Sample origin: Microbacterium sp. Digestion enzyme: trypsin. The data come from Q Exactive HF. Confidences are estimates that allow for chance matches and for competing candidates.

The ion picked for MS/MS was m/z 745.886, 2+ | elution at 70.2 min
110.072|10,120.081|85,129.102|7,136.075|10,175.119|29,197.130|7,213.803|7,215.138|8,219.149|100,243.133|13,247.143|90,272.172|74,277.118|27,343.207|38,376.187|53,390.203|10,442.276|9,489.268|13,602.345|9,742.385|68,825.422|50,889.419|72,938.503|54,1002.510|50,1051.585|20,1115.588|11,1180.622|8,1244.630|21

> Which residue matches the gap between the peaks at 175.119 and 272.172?
The match is proline (P): gap 97.053, residue mass 97.053.

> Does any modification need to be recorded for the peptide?
The answer is yes: oxidation on M6.

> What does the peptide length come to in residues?
Number of residues: 13.

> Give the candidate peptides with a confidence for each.
VFELLM(+15.99)GNEVAPR, 99%

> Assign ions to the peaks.
Imm-F at 120.081, y1 at 175.119, int EL-CO at 215.138, a2 at 219.149, int EL at 243.133, b2 at 247.143, y2 at 272.172, int FE at 277.118, y3 at 343.207, b3 at 376.187, int FEL at 390.203, y4 at 442.276, b4 at 489.268, y7 at 742.385, y8-CH4SO at 825.422, y8 at 889.419, y9-CH4SO at 938.503, y9 at 1002.510, y10-CH4SO at 1051.585, y10 at 1115.588, y11 at 1244.630

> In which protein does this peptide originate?
Type IIA DNA topoisomerase subunit B (NMQ05_08410, A0ACD4BAP2, Microbacterium maritypicum), residues 677 to 689 (shared; other genes: 2).

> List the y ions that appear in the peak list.
y1, y2, y3, y4, y7, y8, y9, y10 and y11.

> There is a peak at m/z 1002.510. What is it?
The peak at m/z 1002.510 is assigned to y9, which represents the last 9 residues (LMGNEVAPR), charge 1+.